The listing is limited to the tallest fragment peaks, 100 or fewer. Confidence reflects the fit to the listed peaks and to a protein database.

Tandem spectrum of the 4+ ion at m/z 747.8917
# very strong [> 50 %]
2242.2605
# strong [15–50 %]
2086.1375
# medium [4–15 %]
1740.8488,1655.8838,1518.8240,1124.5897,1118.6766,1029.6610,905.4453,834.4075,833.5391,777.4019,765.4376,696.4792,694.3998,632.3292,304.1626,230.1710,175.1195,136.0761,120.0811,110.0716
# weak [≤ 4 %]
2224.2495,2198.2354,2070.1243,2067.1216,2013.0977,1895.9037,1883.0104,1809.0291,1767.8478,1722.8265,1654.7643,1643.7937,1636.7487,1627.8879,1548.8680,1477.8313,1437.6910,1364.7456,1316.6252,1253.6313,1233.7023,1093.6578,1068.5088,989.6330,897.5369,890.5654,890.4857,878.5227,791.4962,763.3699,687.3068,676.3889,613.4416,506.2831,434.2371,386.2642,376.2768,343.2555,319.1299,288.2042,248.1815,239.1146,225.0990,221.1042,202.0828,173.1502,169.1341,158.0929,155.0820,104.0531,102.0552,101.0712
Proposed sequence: [TMT6plex]-IC[Carbamidomethyl]EMAAYFTHSNLQPVHM[Oxidation]ILVLR
Chance of being right: 99%
Next best: n/a
Chemical formula: C131[13C]4H215N34[15N]O35S3 | Calculated monoisotopic mass: 2987.5387 Da | Bonds covered: 14 of 22 | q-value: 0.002 | Protein: Coatomer subunit alpha (COPA, P53621) | Species: Homo sapiens | Neutral mass: 2987.538 Da
Peak labels:
175.1195  y_1
288.2042  y_2
613.4416  y_5
897.5369  y_7
1093.6578  y_9
343.2555  b_1
632.3292  b_3
763.3699  b_4
834.4075  b_5
905.4453  b_6
1068.5088  b_7
1316.6252  b_9
1654.7643  b_12
1767.8478  b_13
1895.9037  b_14
158.0929  y_1-17
696.4792  y_6-64
833.5391  y_7-64
1029.6610  y_9-64
1636.7487  b_12-18
101.0712  imm Q
102.0552  imm E
104.0531  imm M
110.0716  imm H
120.0811  imm F
136.0761  imm Y
230.1710  tag ion

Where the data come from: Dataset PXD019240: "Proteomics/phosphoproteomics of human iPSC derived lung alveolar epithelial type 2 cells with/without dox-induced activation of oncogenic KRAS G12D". Organism: Homo sapiens. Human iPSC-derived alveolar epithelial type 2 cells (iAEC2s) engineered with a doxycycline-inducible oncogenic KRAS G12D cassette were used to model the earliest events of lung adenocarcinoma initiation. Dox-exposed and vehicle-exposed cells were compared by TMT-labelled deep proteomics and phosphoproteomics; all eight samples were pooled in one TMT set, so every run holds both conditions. Conditions of this sample: strain: iPSC line with NKX2-1 GFP and SFTPC tdTomato reporters; material: iPSC-derived alveolar epithelial type 2 cells; genotype: doxycycline-inducible KRAS G12D in AAVS1; extract: whole proteome; tmt mix: doxycycline vs vehicle. Digestion of the proteins employed trypsin. Recorded on Q Exactive HF-X. Note that fragments of known charge are reported as if singly charged.